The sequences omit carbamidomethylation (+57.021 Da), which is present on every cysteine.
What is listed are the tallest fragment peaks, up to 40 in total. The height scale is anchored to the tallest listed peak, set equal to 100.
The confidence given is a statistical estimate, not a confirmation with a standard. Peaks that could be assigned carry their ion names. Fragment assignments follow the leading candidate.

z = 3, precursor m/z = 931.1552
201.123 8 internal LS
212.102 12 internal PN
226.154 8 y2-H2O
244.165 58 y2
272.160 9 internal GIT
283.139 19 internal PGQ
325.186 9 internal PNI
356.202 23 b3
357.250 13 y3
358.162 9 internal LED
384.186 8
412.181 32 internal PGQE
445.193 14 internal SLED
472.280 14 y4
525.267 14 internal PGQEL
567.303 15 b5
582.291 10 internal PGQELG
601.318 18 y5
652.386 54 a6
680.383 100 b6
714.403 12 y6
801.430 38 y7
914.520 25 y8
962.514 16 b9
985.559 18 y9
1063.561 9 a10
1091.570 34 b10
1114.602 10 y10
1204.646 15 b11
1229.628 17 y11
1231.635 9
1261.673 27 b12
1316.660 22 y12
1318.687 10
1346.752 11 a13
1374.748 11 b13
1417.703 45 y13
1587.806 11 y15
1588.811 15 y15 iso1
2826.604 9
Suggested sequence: AQRPNIPGQELGITSDEALSLEDLPK (secure, 99%)
Modified residues: none
Monoisotopic mass: 2790.4400 Da
Observed mass: 2790.444 Da

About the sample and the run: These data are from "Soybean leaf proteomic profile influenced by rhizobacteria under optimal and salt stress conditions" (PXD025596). Sampled organism(s): Glycine max. Sample conditions: material: leaf; setting: growth chamber, vermiculite; time: 28 days after planting. Cleaved with trypsin. Instrument = Q Exactive HF.